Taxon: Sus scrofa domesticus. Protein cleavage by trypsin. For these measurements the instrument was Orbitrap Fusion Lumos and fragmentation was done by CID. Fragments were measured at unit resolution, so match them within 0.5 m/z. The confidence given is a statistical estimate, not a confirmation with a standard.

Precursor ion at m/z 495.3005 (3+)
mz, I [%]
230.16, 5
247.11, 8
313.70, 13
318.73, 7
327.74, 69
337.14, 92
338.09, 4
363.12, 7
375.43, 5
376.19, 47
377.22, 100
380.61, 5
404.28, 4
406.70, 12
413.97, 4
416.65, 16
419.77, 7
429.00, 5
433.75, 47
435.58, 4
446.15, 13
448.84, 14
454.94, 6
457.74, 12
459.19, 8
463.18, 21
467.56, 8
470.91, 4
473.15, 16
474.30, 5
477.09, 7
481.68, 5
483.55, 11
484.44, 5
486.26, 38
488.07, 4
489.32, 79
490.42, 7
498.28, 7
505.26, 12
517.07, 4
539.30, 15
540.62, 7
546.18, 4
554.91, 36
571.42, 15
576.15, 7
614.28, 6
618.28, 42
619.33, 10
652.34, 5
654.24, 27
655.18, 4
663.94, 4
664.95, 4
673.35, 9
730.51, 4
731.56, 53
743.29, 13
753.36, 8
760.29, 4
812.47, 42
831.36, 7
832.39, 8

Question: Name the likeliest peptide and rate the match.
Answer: (tmt)-EASHVLELK(tmt) - 98%

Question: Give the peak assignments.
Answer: b5++ = 377.22, y2 = 489.32, b4++ = 327.74, y4 = 731.56, y1 = 376.19, b6++ = 433.75, y3 = 618.28, b8++ = 554.91, b4 = 654.24, y5-H2O++ = 406.70, y3 M+1 = 619.33, b5 = 753.36, y2 M+1 = 490.42, b7++ = 498.28, b4 M+1 = 655.18

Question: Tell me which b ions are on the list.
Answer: b4, b5, b6, b7 and b8.

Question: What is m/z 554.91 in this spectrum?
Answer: m/z 554.91 = b8++; the first 8 residues (EASHVLEL), charge 2+.